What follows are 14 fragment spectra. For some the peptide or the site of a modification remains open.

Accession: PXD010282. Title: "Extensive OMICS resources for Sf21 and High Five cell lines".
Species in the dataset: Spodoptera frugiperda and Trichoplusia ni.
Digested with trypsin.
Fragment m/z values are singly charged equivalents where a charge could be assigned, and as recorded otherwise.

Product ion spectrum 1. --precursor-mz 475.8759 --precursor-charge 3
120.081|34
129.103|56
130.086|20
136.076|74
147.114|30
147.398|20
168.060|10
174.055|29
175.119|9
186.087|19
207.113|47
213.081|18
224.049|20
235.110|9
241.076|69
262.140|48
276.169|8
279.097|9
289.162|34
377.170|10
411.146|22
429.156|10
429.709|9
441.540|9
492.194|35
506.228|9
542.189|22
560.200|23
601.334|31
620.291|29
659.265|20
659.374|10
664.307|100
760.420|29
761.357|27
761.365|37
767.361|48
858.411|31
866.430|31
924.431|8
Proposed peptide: CHSTMVFKDDDK (confident, 99%)
Error: -0.4 ppm; Share of listed intensity explained: 49%; Cleavages seen: 10 of 11; Observed mass: 1424.606 Da; Order taken from the database: S3-T4
Assigned peaks: 147.114 [y1] | 262.140 [y2] | 377.170 [y3] | 492.194 [y4] | 620.291 [y5] | 767.361 [y6] | 866.430 [y7] | 441.540 [y11+++] | 241.076 [b2] | 429.156 [b4] | 560.200 [b5] | 659.265 [b6] | 129.103 [y1-H2O] | 130.086 [y1-NH3] | 411.146 [b4-H2O] | 542.189 [b5-H2O] | 213.081 [a2] | 276.169 [internal FK] | 506.228 [internal FKDD] | 120.081 [immonium F]

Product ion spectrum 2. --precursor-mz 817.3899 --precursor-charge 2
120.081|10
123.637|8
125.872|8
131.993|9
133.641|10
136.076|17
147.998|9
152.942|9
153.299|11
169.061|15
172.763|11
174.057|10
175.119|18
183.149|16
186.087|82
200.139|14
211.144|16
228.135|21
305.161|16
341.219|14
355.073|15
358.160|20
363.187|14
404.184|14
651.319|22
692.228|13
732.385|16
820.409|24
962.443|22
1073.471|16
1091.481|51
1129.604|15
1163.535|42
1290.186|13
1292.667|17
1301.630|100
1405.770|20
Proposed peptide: GQFPIEDN(+0.98)QQLSEK (fairly confident, 85%)
Error: +1.3 ppm; Share of listed intensity explained: 55%; Cleavages seen: 6 of 13; Protein: Acetyl-CoA carboxylase isoform X1 (LOC113498903, A0A7E5W2N9); Observed mass: 1632.765 Da; Order taken from the database: G1-Q2, P4-I5, D7-N8, Q9-L11, S12-K14
Assigned peaks: 363.187 [y3] | 732.385 [y6] | 962.443 [y8] | 1091.481 [y9] | 1301.630 [y11] | 651.319 [y11++] | 186.087 [b2] | 1073.471 [y9-H2O] | 169.061 [b2-NH3] | 305.161 [a3] | 183.149 [internal PI-CO] | 211.144 [internal PI] | 358.160 [internal IED] | 120.081 [immonium F]

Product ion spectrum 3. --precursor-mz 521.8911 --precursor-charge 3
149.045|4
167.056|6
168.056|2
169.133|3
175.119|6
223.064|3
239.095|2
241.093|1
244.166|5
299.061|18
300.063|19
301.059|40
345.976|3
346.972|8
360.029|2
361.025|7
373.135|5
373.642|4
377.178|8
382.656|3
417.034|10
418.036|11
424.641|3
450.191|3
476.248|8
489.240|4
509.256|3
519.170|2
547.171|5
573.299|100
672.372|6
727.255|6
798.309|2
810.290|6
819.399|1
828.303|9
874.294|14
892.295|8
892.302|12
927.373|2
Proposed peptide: MM(+31.99)DHPTM(+15.99)VPVSDR (tentative, 45%) or M(+31.99)MDHPTM(+15.99)VPVSDR (tentative, 40%)
Localization is not certain.
Protein: RNA helicase (LOC113495046, A0A7E5VM76); Observed mass: 1562.651 Da
Assigned peaks (first sequence): 175.119 [y1] | 377.178 [y3] | 476.248 [y4] | 573.299 [y5] | 672.372 [y6] | 819.399 [y7] | 509.256 [y9++] | 373.135 [b6++] | 892.302 [b7] | 727.255 [b6-H2O] | 828.303 [b7-CH4SO] | 874.294 [b7-H2O] | 927.373 [b8-CH4SO]

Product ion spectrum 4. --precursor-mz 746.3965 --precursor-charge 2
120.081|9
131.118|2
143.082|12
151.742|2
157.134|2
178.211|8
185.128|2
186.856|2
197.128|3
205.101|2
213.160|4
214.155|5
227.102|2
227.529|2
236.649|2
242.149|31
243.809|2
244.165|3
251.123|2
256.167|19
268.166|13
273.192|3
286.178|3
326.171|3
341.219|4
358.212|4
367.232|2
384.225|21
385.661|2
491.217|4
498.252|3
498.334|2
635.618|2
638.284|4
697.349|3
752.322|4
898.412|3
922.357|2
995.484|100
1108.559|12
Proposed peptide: (+43.01)-VLQIPYTEFNPK (fairly confident, 90%)
Error: +1.0 ppm; Share of listed intensity explained: 74%; Cleavages seen: 6 of 11; Protein: FAST kinase domain-containing protein 4 (LOC113493386, A0A7E5VFX6); Observed mass: 1490.778 Da; Order taken from the database: P5-F9, P11-K12
Assigned peaks: 244.165 [y2] | 358.212 [y3] | 995.484 [y8] | 498.252 [y8++] | 1108.559 [y9] | 143.082 [b1] | 256.167 [b2] | 384.225 [b3] | 214.155 [internal LQ-CO] | 242.149 [internal LQ] | 491.217 [internal PYTE] | 638.284 [internal PYTEF] | 752.322 [internal PYTEFN] | 120.081 [immonium F]

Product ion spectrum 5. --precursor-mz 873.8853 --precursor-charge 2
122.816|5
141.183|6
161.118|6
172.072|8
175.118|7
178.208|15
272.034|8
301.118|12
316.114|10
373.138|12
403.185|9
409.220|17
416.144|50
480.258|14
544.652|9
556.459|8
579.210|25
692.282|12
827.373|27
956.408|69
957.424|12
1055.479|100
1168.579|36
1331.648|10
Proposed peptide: (+43.01)-GAEDYLVESMEASFR (fairly confident, 90%)
Error: -0.4 ppm; Share of listed intensity explained: 82%; Cleavages seen: 10 of 14; Observed mass: 1745.756 Da; Order taken from the database: G1-A2, S9-E11, S13-F14
Assigned peaks: 175.118 [y1] | 409.220 [y3] | 480.258 [y4] | 827.373 [y7] | 956.408 [y8] | 1055.479 [y9] | 1168.579 [y10] | 1331.648 [y11] | 172.072 [b2] | 301.118 [b3] | 416.144 [b4] | 579.210 [b5] | 692.282 [b6] | 316.114 [internal AED]

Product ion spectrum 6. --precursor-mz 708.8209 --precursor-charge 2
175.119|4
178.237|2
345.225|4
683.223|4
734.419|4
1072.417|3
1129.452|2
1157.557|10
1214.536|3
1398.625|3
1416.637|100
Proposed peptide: SGDTANDFIEGLR + a sodium ion in place of a proton (+21.982 Da) (site open) (tentative, 40%)
Observed mass: 1415.627 Da
Assigned peaks: 175.119 [y1] | 345.225 [y3] | 734.419 [y6] | 1157.557 [y10] | 683.223 [b7] | 1072.417 [b10] | 1129.452 [b11] | 1416.637 [p]

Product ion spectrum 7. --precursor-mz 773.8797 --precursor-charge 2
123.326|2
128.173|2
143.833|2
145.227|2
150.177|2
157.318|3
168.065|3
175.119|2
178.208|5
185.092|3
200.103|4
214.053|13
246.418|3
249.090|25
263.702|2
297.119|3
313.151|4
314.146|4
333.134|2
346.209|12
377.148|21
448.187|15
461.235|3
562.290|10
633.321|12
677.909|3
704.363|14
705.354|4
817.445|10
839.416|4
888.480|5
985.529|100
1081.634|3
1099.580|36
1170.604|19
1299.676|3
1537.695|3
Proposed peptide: TM(+15.99)QANPALAATN(+0.98)GAAK (confident, 99%)
Error: -0.6 ppm; Share of listed intensity explained: 82%; Cleavages seen: 11 of 15; Observed mass: 1545.745 Da; Order taken from the database: T1-M2, G13-K16
Assigned peaks: 346.209 [y4] | 461.235 [y5] | 562.290 [y6] | 633.321 [y7] | 704.363 [y8] | 817.445 [y9] | 888.480 [y10] | 985.529 [y11] | 1099.580 [y12] | 1170.604 [y13] | 249.090 [b2] | 377.148 [b3] | 448.187 [b4] | 185.092 [b2-CH4SO] | 313.151 [b3-CH4SO] | 200.103 [internal QA] | 314.146 [internal QAN]

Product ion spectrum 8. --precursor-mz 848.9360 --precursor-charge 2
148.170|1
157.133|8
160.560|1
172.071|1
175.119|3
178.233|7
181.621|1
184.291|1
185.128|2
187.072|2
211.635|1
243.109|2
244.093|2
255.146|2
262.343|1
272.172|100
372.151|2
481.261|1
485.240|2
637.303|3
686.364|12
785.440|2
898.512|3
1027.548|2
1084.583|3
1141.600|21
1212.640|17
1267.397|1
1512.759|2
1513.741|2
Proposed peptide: ALGGGEAGGELVWLDPR (confident, 99%)
Error: -0.3 ppm; Share of listed intensity explained: 88%; Cleavages seen: 10 of 16; Protein: Protein sly1 homolog (LOC113497207, A0A7E5VWE7); Observed mass: 1695.857 Da; Cleavage: one end was not made by the enzyme; Order taken from the database: A1-L2, G3-E6, W13-D15
Assigned peaks: 175.119 [y1] | 272.172 [y2] | 686.364 [y5] | 785.440 [y6] | 898.512 [y7] | 1027.548 [y8] | 1084.583 [y9] | 1141.600 [y10] | 1212.640 [y11] | 1512.759 [y15] | 185.128 [b2] | 485.240 [b6] | 255.146 [y2-NH3] | 157.133 [a2] | 172.071 [internal GGG] | 187.072 [internal GE] | 244.093 [internal GGE]

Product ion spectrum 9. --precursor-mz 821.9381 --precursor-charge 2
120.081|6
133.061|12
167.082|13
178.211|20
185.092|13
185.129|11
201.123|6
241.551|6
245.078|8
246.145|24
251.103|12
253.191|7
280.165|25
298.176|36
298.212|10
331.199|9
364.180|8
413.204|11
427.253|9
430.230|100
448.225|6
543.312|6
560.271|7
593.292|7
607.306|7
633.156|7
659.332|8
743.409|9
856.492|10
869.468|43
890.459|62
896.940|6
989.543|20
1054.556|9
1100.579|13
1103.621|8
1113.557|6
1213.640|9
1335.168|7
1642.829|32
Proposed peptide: GPSFIQLIDELPSLN (fairly confident, 90%)
Error: +0.2 ppm; Share of listed intensity explained: 39%; Cleavages seen: 6 of 14; Observed mass: 1641.862 Da; Cleavage: one end was not made by the enzyme; Order taken from the database: G1-L7, D9-E10, P12-S13
Assigned peaks: 133.061 [y1] | 246.145 [y2] | 430.230 [y4] | 543.312 [y5] | 743.409 [b7] | 856.492 [b8] | 1213.640 [b11] | 413.204 [y4-NH3] | 280.165 [internal LPS-H2O] | 298.176 [internal LPS] | 120.081 [immonium F]

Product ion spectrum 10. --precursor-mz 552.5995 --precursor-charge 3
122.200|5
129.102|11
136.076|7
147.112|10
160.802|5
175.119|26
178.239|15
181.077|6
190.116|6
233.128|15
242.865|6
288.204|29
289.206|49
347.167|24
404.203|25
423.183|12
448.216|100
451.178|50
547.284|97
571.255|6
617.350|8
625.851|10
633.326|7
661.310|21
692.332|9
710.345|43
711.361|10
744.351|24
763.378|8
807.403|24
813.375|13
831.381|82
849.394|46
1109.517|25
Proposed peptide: (-18.01)-EAMHPLTSPYVTGDR (leaning, 70%)
Observed mass: 1654.777 Da
Assigned peaks: 175.119 [y1] | 347.167 [y3] | 448.216 [y4] | 547.284 [y5] | 710.345 [y6] | 807.403 [y7] | 404.203 [y7++] | 451.178 [b4] | 661.310 [b6] | 849.394 [b8] | 1109.517 [b10] | 692.332 [y6-H2O] | 744.351 [b7-H2O] | 831.381 [b8-H2O] | 423.183 [a4] | 136.076 [immonium Y]

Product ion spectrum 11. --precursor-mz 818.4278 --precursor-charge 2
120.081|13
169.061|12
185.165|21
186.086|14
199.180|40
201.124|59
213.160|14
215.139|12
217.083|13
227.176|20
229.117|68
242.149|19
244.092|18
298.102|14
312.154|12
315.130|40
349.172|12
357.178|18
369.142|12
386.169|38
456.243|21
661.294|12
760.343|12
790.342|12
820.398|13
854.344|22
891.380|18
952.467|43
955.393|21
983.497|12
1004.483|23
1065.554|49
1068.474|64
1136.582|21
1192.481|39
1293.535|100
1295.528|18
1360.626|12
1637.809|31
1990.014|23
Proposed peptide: ANEALAIETLM(+15.99)ISDK as its M+1 isotope (fairly confident, 90%)
Share of listed intensity explained: 25%; Cleavages seen: 7 of 14; Observed mass: 1634.841 Da (M+1 peak); Order taken from the database: A1-N2, E8-I12, S13-K15
Assigned peaks: 349.172 [y3] | 952.467 [y8] | 1065.554 [y9] | 1136.582 [y10] | 186.086 [b2] | 315.130 [b3] | 386.169 [b4] | 169.061 [b2-NH3] | 298.102 [b3-NH3] | 369.142 [b4-NH3]

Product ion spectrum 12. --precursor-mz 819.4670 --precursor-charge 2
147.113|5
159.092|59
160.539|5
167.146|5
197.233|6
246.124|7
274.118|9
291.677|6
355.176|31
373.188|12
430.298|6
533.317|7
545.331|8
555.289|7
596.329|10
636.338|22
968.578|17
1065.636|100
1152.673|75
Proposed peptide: VSWISPPLAAAN(+0.98)GLIK (fairly confident, 85%)
Error: +0.4 ppm; Share of listed intensity explained: 87%; Cleavages seen: 7 of 15; Protein: Down syndrome cell adhesion molecule-like protein Dscam2 isoform X2 (LOC113497647, A0A7E5VXJ2); Observed mass: 1636.919 Da; Order taken from the database: V1-W3, P7-A11, G13-I15
Assigned peaks: 147.113 [y1] | 430.298 [y4] | 545.331 [y5] | 968.578 [y10] | 1065.636 [y11] | 533.317 [y11++] | 1152.673 [y12] | 373.188 [b3] | 355.176 [b3-H2O] | 555.289 [b5-H2O] | 246.124 [internal SW-CO] | 274.118 [internal SW] | 159.092 [immonium W]

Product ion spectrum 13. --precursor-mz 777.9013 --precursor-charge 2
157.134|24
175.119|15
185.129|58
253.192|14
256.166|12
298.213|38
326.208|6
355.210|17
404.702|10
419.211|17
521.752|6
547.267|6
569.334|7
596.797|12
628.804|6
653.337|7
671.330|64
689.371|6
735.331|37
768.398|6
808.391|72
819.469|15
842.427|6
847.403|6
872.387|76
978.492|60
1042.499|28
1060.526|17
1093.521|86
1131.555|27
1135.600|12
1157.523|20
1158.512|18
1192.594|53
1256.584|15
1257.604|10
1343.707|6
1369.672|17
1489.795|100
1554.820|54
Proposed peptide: LAIVDGLHGMQPM(+15.99)R as its M+1 isotope (fairly confident, 95%)
Share of listed intensity explained: 72%; Cleavages seen: 10 of 13; Observed mass: 1553.788 Da (M+1 peak); Order taken from the database: L1-A2, G9-M10, P12-M13
Assigned peaks: 175.119 [y1] | 419.211 [y3] | 547.267 [y4] | 735.331 [y6] | 872.387 [y7] | 1042.499 [y9] | 521.752 [y9++] | 1157.523 [y10] | 1256.584 [y11] | 628.804 [y11++] | 1369.672 [y12] | 185.129 [b2] | 298.213 [b3] | 569.334 [b6] | 819.469 [b8] | 1135.600 [b11] | 355.210 [y3-CH4SO] | 671.330 [y6-CH4SO] | 808.391 [y7-CH4SO] | 978.492 [y9-CH4SO] | 1093.521 [y10-CH4SO] | 1192.594 [y11-CH4SO] | 596.797 [y11-CH4SO++] | 157.134 [a2] | 768.398 [p-H2O++]

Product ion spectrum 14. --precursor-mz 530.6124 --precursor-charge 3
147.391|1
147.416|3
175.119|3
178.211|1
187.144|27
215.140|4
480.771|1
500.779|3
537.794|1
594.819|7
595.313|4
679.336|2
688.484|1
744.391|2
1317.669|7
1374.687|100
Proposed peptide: TLGENNAAYNRPLR as its M+1 isotope (confident, 99%)
Share of listed intensity explained: 92%; Cleavages seen: 7 of 13; Protein: Arginine-hydroxylase NDUFAF5, mitochondrial (LOC113498678, A0A7E5W249); Observed mass: 1588.815 Da (M+1 peak); Order taken from the database: A7-L13
Assigned peaks: 175.119 [y1] | 480.771 [y8++] | 537.794 [y9++] | 594.819 [y10++] | 1317.669 [y11] | 1374.687 [y12] | 744.391 [y13++] | 215.140 [b2] | 679.336 [y12-NH3++] | 187.144 [a2]